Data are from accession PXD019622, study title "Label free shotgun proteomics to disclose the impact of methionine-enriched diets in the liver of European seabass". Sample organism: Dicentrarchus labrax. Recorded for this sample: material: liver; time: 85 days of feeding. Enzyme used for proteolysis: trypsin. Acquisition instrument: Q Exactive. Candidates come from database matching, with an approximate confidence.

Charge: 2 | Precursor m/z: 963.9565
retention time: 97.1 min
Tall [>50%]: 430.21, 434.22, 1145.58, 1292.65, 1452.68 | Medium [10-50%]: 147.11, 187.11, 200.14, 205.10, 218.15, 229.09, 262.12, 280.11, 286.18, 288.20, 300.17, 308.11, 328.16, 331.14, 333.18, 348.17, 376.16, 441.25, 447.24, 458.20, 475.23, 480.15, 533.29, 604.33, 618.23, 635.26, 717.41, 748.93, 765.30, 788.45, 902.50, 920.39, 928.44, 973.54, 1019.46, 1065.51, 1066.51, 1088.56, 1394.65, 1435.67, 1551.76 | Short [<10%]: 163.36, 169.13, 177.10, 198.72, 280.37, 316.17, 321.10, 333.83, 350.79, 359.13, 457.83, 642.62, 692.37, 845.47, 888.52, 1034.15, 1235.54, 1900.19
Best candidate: FGGNVC[+57.0215]FGDAGGALAVTDAK (99%)
Modified residues: carbamidomethylation on C6
Calculated monoisotopic mass: 1925.8942 Da
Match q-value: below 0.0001
Taxon: Dicentrarchus labrax
Order taken from the database: F1-G2
Peak annotations:
y1: 147.11
a2: 177.10
y2-H2O: 200.14
b2: 205.10
y2: 218.15
internal-GGN: 229.09
b3: 262.12
internal-C[+57.0215]F-CO: 280.11
internal-C[+57.0215]F: 308.11
internal-GGNV: 328.16
y3: 333.18
a4: 348.17
b4-NH3: 359.13
b4: 376.16
y4: 434.22
a5: 447.24
b5-NH3: 458.20
b5: 475.23
internal-C[+57.0215]FGD: 480.15
y5: 533.29
y6: 604.33
b6-NH3: 618.23
b6: 635.26
y7: 717.41
b7-NH3: 765.30
y8: 788.45
y9: 845.47
y10: 902.50
y11: 973.54
y12: 1088.56
y13: 1145.58
y14: 1292.65
y15: 1452.68
y16: 1551.76